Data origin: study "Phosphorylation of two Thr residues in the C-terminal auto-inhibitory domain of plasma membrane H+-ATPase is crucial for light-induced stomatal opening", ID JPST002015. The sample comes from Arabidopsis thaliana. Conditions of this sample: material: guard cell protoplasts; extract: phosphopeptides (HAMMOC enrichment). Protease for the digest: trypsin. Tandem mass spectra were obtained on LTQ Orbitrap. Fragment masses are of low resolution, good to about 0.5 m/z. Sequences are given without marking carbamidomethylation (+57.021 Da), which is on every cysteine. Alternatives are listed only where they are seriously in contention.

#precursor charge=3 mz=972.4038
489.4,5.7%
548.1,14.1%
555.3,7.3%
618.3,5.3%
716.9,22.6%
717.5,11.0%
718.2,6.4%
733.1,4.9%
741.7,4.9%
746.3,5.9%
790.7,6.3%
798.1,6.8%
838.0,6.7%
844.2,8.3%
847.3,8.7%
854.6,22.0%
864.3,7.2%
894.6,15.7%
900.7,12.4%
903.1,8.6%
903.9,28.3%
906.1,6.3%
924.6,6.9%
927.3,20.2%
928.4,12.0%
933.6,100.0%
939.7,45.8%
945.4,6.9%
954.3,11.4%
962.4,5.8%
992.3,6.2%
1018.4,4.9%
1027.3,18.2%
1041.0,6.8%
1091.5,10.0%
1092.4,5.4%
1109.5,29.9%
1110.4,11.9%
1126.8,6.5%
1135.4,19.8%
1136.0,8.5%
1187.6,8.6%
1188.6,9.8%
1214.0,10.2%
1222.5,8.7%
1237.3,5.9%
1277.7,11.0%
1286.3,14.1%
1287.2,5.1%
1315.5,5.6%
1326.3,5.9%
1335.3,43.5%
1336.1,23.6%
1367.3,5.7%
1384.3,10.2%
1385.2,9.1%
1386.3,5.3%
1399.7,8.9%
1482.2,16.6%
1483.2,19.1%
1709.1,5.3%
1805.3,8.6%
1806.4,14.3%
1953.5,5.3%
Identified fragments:
1482.2 → y13
945.4 → b9
717.5 → b13^2
1806.4 → b16 +EED
903.9 → b16^2
1091.5 → b19^2 +DLM(+15.99)
1277.7 → b22^2 +DEE
1335.3 → y12-H2O
894.6 → b16-H2O^2
1483.2 → y13 iso1
Candidate sequences:
- MANIESEAVDFEPEEDDLM(+15.99)DEEGTAI (confidence 0.60)